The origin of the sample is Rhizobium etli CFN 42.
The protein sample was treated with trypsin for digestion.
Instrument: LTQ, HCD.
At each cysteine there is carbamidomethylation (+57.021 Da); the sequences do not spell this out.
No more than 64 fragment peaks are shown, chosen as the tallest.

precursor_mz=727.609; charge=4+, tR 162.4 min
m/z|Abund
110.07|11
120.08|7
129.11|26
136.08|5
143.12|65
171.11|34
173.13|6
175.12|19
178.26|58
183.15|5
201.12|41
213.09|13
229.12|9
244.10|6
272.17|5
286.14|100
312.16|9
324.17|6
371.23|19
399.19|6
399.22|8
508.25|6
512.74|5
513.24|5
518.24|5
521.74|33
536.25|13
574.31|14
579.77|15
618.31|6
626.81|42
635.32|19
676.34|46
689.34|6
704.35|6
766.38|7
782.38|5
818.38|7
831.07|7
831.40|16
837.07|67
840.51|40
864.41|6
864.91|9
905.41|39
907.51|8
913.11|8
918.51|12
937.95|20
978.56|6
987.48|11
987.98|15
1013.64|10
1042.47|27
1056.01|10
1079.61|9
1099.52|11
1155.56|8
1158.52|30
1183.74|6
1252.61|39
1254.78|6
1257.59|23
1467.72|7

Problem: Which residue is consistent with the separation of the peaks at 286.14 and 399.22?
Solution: They sit 113.08 apart, and that matches leucine or isoleucine (L/I) (residue mass 113.08).

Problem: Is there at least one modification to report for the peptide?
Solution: None to report.

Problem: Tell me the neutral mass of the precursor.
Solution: 2906.407 Da [(m/z − 1.00728) × 4].

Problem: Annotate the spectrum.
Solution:
175.12  y1 +R
574.31  y4 +YVH
689.34  y5 +D
818.38  y6 +E
905.41  y7 +S
1042.47  y8 +H
521.74  y8(2+)
1155.56  y9 +I
1252.61  y10 +P
626.81  y10(2+)
676.34  y11(2+) +V
864.41  y14(2+) +NFD
937.95  y15(2+) +F
987.48  y16(2+) +V
1056.01  y17(2+) +H
704.35  y17(3+)
1099.52  y18(2+) +S
766.38  y19(3+) +V
837.07  y21(3+) +PD
913.11  y23(3+) +DI
171.11  b2 +GL
286.14  b3 +D
399.22  b4 +I
512.74  y8-H2O(2+)
143.12  a2
371.23  a4
201.12  internal LD-CO
213.09  internal PD
229.12  internal LD
312.16  internal PDV
324.17  internal VSH
399.19  internal PDVS
508.25  internal VFNF
536.25  internal PDVSH
635.32  internal PDVSHV
110.07  immonium H
120.08  immonium F
136.08  immonium Y
513.24  y8-H2O(2+) iso1
864.91  y14(2+) iso1
987.98  y16(2+) iso1

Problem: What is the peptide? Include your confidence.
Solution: GLDIPDVSHVFNFDVPIHSEDYVHR 99%

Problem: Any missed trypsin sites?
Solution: Zero missed sites.